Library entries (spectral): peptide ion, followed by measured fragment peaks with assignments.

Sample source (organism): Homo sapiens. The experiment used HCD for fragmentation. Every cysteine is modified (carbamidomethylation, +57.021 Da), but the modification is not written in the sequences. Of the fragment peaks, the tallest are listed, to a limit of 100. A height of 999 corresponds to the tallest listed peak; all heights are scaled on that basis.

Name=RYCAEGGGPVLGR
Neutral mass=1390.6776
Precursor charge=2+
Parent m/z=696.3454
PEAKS
116.500 = 15; 119.049 = 23; 119.635 = 17; 121.508 = 16; 122.661 = 18;
127.087 = 26 "int GP-CO"; 133.269 = 15; 136.076 = 498 "immonium Y"; 155.082 = 45 "int GP"; 157.134 = 126;
157.295 = 19; 158.093 = 28 "y1-NH3"; 169.133 = 35; 175.120 = 134 "y1"; 192.048 = 70;
201.087 = 43 "int AE"; 212.102 = 34 "int GGP"; 232.141 = 130 "y2"; 271.177 = 155; 299.688 = 33 "y6^2+";
328.196 = 33 "y7^2+"; 340.200 = 39; 345.224 = 293 "y3"; 415.523 = 31; 444.294 = 138 "y4";
541.346 = 269 "y5"; 598.373 = 166 "y6"; 633.323 = 38; 646.330 = 59; 655.388 = 283 "y7";
712.411 = 999 "y8"; 786.417 = 111; 803.413 = 275; 819.398 = 181; 823.443 = 48 "y9-H2O";
840.393 = 39; 841.453 = 330 "y9"; 853.922 = 34; 866.416 = 58; 866.748 = 52;
867.085 = 47; 867.912 = 99; 868.417 = 152; 873.432 = 112; 874.111 = 108;
889.431 = 40; 912.495 = 320 "y10"; 923.158 = 35; 1035.476 = 46; 1065.508 = 39;
1121.522 = 64
Match confidence: 99%

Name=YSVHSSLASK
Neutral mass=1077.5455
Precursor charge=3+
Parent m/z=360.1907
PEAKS
110.073 = 244 "immonium H"; 110.079 = 13; 114.093 = 20; 119.051 = 148; 120.082 = 101;
126.057 = 15; 129.054 = 17; 129.104 = 193 "y1-H2O"; 130.088 = 109 "y1-NH3"; 130.160 = 511;
136.077 = 999 "immonium Y"; 147.046 = 64; 147.114 = 101 "y1"; 154.051 = 15; 156.079 = 82;
159.114 = 166 "int SV-CO"; 163.077 = 42; 165.104 = 12; 166.062 = 11; 169.135 = 78;
171.079 = 13; 173.131 = 10; 175.121 = 44; 178.088 = 19; 187.110 = 22 "int SV";
189.089 = 74; 199.340 = 10; 201.127 = 12 "y4-NH3^2+"; 216.136 = 51 "y2-H2O"; 217.084 = 16;
220.110 = 12; 221.610 = 10; 223.111 = 73 "a2"; 225.100 = 23 "int HS"; 226.082 = 10;
234.148 = 144 "y2"; 237.137 = 18 "int VH"; 251.106 = 15 "b2"; 253.144 = 129; 255.146 = 22;
270.149 = 16; 284.014 = 11; 287.172 = 12 "y3-H2O"; 288.151 = 11; 288.206 = 20;
303.214 = 12; 303.714 = 16; 305.185 = 108 "y3"; 306.159 = 49 "int SVH-H2O"; 324.169 = 77 "int SVH";
342.184 = 18; 343.035 = 16; 352.164 = 16; 356.197 = 164 "y7-H2O^2+"; 365.202 = 434 "y7^2+";
405.730 = 19 "y8-H2O^2+"; 411.203 = 19 "int SVHS"; 414.736 = 42 "y8^2+"; 418.270 = 22 "y4"; 449.249 = 53 "y9-H2O^2+";
450.742 = 11; 458.251 = 137 "y9^2+"; 480.231 = 17; 487.235 = 11 "b4"; 496.254 = 39;
505.243 = 36; 505.305 = 39 "y5"; 521.784 = 16; 524.285 = 125; 565.278 = 14;
574.329 = 13 "y6-H2O"; 577.317 = 13; 583.291 = 18; 585.811 = 43; 592.336 = 243 "y6";
594.329 = 14; 602.312 = 14; 611.323 = 14; 623.356 = 84; 664.356 = 13;
682.354 = 24; 711.384 = 23 "y7-H2O"; 729.393 = 149 "y7"; 769.391 = 14
Match confidence: 99%

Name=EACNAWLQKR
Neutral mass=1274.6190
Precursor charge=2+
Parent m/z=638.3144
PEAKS
110.064 = 38; 110.071 = 999; 112.087 = 25 "immonium R-NH3"; 116.071 = 44; 120.081 = 341;
129.066 = 36; 129.102 = 496; 130.085 = 28; 133.043 = 568 "immonium C(cam)"; 136.075 = 220;
138.476 = 26; 147.112 = 33; 152.458 = 24; 155.081 = 122; 155.092 = 33;
156.076 = 32; 158.092 = 43 "y1-NH3"; 159.092 = 106 "immonium W"; 169.133 = 44; 173.091 = 197 "a2";
175.119 = 373 "y1"; 178.064 = 33; 183.076 = 119 "b2-H2O"; 184.072 = 56; 195.075 = 32;
197.128 = 30; 200.102 = 41; 200.631 = 25; 201.087 = 61 "b2"; 209.093 = 26;
212.102 = 403; 213.086 = 37; 214.109 = 30; 226.120 = 31; 227.103 = 31;
240.097 = 190; 241.080 = 38; 249.098 = 47; 249.126 = 32; 252.097 = 30;
258.055 = 38; 266.161 = 58; 275.079 = 111 "int CN"; 298.098 = 27; 303.213 = 70 "y2";
318.213 = 35; 321.067 = 59; 321.120 = 38; 327.529 = 32; 332.699 = 29;
343.105 = 179 "b3-H2O"; 346.117 = 67 "int ACN"; 361.118 = 55 "b3"; 401.238 = 41 "y6^2+"; 431.271 = 246 "y3";
433.745 = 47; 449.750 = 31 "y7-NH3^2+"; 457.152 = 53 "b4-H2O"; 496.213 = 42; 528.187 = 194 "b5-H2O";
529.178 = 31; 529.761 = 50 "y8-NH3^2+"; 538.280 = 246 "y8^2+"; 544.355 = 333 "y4"; 545.346 = 57;
546.196 = 32 "b5"; 573.794 = 121 "y9^2+"; 581.265 = 31; 595.267 = 462; 599.278 = 29;
608.595 = 32; 615.285 = 32; 620.256 = 30; 620.798 = 35; 621.247 = 188;
629.311 = 246 "parent-H2O^2+"; 730.437 = 495 "y5"; 737.339 = 42; 793.906 = 47; 801.475 = 315 "y6";
802.469 = 62; 866.482 = 161; 898.490 = 111 "y7-NH3"; 915.513 = 360 "y7"; 916.505 = 42;
1058.522 = 49 "y8-NH3"; 1075.544 = 184 "y8"; 1174.528 = 37
Match confidence: 99%

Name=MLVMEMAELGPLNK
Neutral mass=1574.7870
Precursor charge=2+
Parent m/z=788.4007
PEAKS
110.072 = 29; 120.081 = 114; 129.102 = 108 "y1-H2O"; 130.086 = 31 "y1-NH3"; 136.075 = 41;
143.118 = 26; 147.113 = 74 "y1"; 155.081 = 28 "int GP"; 155.118 = 37; 169.133 = 38;
172.115 = 192; 175.119 = 28; 177.102 = 26; 183.149 = 75 "int PL-CO"; 185.165 = 35 "int LV-CO";
203.121 = 77 "int VM-CO"; 205.100 = 26; 211.144 = 70 "int PL"; 213.160 = 37 "int LV"; 215.139 = 33;
217.137 = 999 "a2"; 219.133 = 27; 226.118 = 38; 228.134 = 32 "int LN"; 230.150 = 35;
231.116 = 70 "int VM"; 233.095 = 45 "int ME-CO"; 244.129 = 48 "y2-NH3"; 245.131 = 939 "b2"; 247.127 = 22;
255.134 = 28; 261.090 = 102 "int ME"; 261.155 = 141 "y2"; 263.103 = 25; 268.165 = 31 "int LGP";
286.123 = 26; 299.178 = 28; 325.186 = 32 "int PLN"; 332.127 = 28 "int EMA"; 344.199 = 362 "b3";
360.157 = 75 "int VME"; 376.171 = 30; 382.209 = 50 "int GPLN"; 383.192 = 32; 389.148 = 24;
392.130 = 65 "int MEM"; 394.139 = 23; 428.219 = 24; 454.264 = 41 "y4-NH3"; 471.292 = 303 "y4";
473.243 = 34 "int LVME"; 475.241 = 31 "b4"; 491.201 = 24 "int VMEM"; 505.217 = 25; 510.302 = 22;
511.293 = 40; 528.314 = 432 "y5"; 599.375 = 66; 604.284 = 57 "b5"; 613.365 = 21;
624.363 = 39; 641.391 = 267 "y6"; 698.444 = 51; 701.307 = 23; 705.296 = 27;
724.441 = 21; 741.877 = 21; 752.427 = 30 "y7-H2O"; 759.335 = 21; 769.441 = 26;
770.440 = 134 "y7"; 804.359 = 30; 827.457 = 31; 841.481 = 231 "y8"; 906.973 = 44;
907.479 = 55; 908.386 = 25; 924.504 = 308; 928.529 = 44; 935.403 = 22 "b8";
942.498 = 36; 943.000 = 66; 955.486 = 28 "y9-NH3"; 972.518 = 273 "y9"; 993.019 = 49;
993.520 = 91; 1008.471 = 22; 1052.597 = 45; 1055.573 = 23; 1058.538 = 59;
1083.552 = 42 "y10-H2O"; 1101.561 = 265 "y10"; 1153.647 = 81; 1155.639 = 28; 1215.599 = 19;
1232.601 = 366 "y11"; 1266.732 = 31; 1331.667 = 168 "y12"; 1337.769 = 21; 1424.805 = 34
Match confidence: 99%

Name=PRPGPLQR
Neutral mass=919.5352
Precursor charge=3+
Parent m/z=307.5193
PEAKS
112.087 = 40 "immonium R-NH3"; 115.087 = 12; 116.071 = 14; 117.055 = 11; 127.087 = 40 "int PG-CO";
129.103 = 11; 149.023 = 13; 151.097 = 18; 154.061 = 10; 155.082 = 102 "int PG";
157.108 = 40 "y1-H2O"; 158.093 = 17 "y1-NH3"; 170.974 = 10; 175.119 = 205 "y1"; 183.150 = 45 "int PL-CO";
185.104 = 97; 185.165 = 40; 188.985 = 47; 191.001 = 31; 191.049 = 14;
194.129 = 137; 195.113 = 148; 195.130 = 16; 211.145 = 16 "int PL"; 212.139 = 19;
213.993 = 80; 223.978 = 12; 226.118 = 10; 230.012 = 10; 230.996 = 14;
235.049 = 84; 237.135 = 43 "b2-NH3"; 239.150 = 40; 242.151 = 11 "int LQ"; 249.006 = 11;
253.148 = 85 "b5^2+"; 254.161 = 555 "b2"; 257.162 = 36 "y4^2+"; 259.911 = 170; 260.968 = 16;
261.078 = 12; 261.890 = 36; 264.981 = 214; 265.007 = 13; 265.903 = 73;
266.994 = 14; 267.157 = 38; 268.141 = 20; 269.127 = 12; 283.915 = 12;
284.010 = 61; 285.166 = 62 "y2-H2O"; 286.151 = 187 "y2-NH3"; 288.895 = 16; 289.033 = 12;
289.131 = 14; 289.216 = 10; 289.920 = 50; 289.955 = 51; 290.889 = 16;
291.254 = 12; 295.692 = 37; 303.178 = 723 "y2"; 311.183 = 81 "int RPG"; 334.199 = 80 "y6^2+";
337.224 = 11; 351.216 = 14 "b3"; 380.240 = 42 "a4"; 381.223 = 18; 391.209 = 19 "b4-NH3";
399.238 = 13 "y3-NH3"; 408.236 = 999 "b4"; 412.250 = 38 "y7^2+"; 416.262 = 555 "y3"; 426.245 = 10;
464.299 = 12; 496.291 = 11 "y4-NH3"; 513.315 = 190 "y4"; 521.324 = 20; 570.336 = 251 "y5";
649.381 = 10; 667.391 = 50 "y6"; 915.364 = 12
Match confidence: 99%

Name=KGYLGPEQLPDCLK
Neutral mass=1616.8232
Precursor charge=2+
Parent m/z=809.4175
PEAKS
129.102 = 299 "y1-H2O"; 130.086 = 82 "y1-NH3"; 133.043 = 81 "immonium C(cam)"; 136.076 = 131 "immonium Y"; 147.113 = 192 "y1";
158.091 = 40; 159.092 = 71; 169.096 = 46 "b2-NH3"; 175.119 = 249; 186.124 = 83 "b2";
197.164 = 53; 207.075 = 40; 213.087 = 97 "int PD"; 215.138 = 42; 221.092 = 61 "int GY";
227.101 = 44 "int PE"; 230.113 = 79; 246.127 = 65 "int CL-CO"; 246.180 = 36; 247.143 = 45;
249.122 = 43; 249.159 = 41 "int YL-CO"; 258.146 = 59; 260.197 = 141 "y2"; 261.155 = 41;
274.121 = 53 "int CL"; 277.153 = 42 "int YL"; 282.109 = 87; 284.124 = 92 "int GPE"; 297.156 = 54;
299.206 = 46; 302.145 = 36; 305.160 = 67; 315.164 = 47; 321.192 = 75 "a3";
331.175 = 132 "b3-H2O"; 332.161 = 59 "b3-NH3"; 334.174 = 44 "int GYL"; 341.181 = 62; 345.123 = 78;
349.187 = 199 "b3"; 355.161 = 112 "int PEQ"; 359.137 = 36; 373.117 = 270 "int PDC"; 378.128 = 49;
393.156 = 81; 395.192 = 89; 406.207 = 44; 412.181 = 65 "int GPEQ"; 420.227 = 266 "y3";
432.242 = 38; 434.276 = 289 "a4"; 451.182 = 35; 458.205 = 51; 462.271 = 276 "b4";
467.173 = 36; 468.244 = 53 "int PEQL"; 474.213 = 59; 480.244 = 41; 486.202 = 83 "int LPDC";
491.296 = 68 "a5"; 497.271 = 38; 504.255 = 50; 508.240 = 37; 519.293 = 130 "b5";
525.266 = 82; 535.250 = 55 "y4"; 614.296 = 68 "y5-H2O"; 632.307 = 999 "y5"; 712.375 = 122;
713.377 = 149; 741.372 = 85; 745.392 = 266 "b7"; 762.414 = 39; 765.426 = 306;
766.372 = 40; 766.429 = 412; 767.380 = 322; 790.414 = 63; 791.404 = 192;
792.352 = 45; 793.356 = 132; 800.916 = 52; 825.460 = 58; 856.422 = 98 "b8-NH3";
873.449 = 184 "b8"; 941.485 = 56; 958.535 = 81 "a9"; 986.531 = 396 "b9"; 1002.496 = 40 "y8";
1099.546 = 212 "y9"; 1156.568 = 399 "y10"; 1198.608 = 97 "b11"; 1267.642 = 39; 1269.649 = 111 "y11";
1358.636 = 71 "b12"; 1359.659 = 39; 1472.747 = 41; 1489.742 = 56 "y13"; 1490.735 = 60 "y13 isotope"
Match confidence: 99%